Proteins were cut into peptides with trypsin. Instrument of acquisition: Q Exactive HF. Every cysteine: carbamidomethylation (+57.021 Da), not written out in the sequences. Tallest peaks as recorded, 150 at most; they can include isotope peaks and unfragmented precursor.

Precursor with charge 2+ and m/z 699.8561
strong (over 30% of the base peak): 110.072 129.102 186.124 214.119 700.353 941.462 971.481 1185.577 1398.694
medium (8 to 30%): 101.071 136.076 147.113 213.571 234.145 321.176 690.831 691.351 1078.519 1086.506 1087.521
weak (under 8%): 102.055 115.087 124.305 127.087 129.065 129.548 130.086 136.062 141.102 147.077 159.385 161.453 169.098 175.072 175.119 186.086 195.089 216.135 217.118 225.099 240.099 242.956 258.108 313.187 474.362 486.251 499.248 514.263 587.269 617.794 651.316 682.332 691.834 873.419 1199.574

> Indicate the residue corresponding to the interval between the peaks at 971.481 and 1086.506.
The peaks are 115.025 apart, matching aspartate (D) with residue mass 115.027.

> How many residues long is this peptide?
The peptide is 12 residues long.

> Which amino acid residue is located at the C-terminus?
Lysine, i.e. K.

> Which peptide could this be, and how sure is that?
NVVDVREEHSSK (almost certain, 99%)

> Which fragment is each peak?
102.06 E immonium, 110.07 H immonium, 129.10 y1-H2O, 130.09 y1-NH3, 147.08 int SS-CO, 147.11 y1, 175.07 int SS, 186.12 a2, 214.12 b2, 216.14 y2-H2O, 217.12 y2-NH3, 225.10 int HS, 234.15 y2, 313.19 b3, 321.18 y3, 486.25 y8++, 514.26 int VREE, 587.27 y5, 617.79 b11-H2O++, 690.83 parent-H2O++, 691.35 parent-NH3++, 941.46 b8, 971.48 y8, 1078.52 b9, 1086.51 y9, 1185.58 y10, 1398.69 parent

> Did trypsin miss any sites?
1 found, after R6.

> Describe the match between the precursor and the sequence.
The m/z should be 699.8522 in theory, so the error is +5.5 ppm.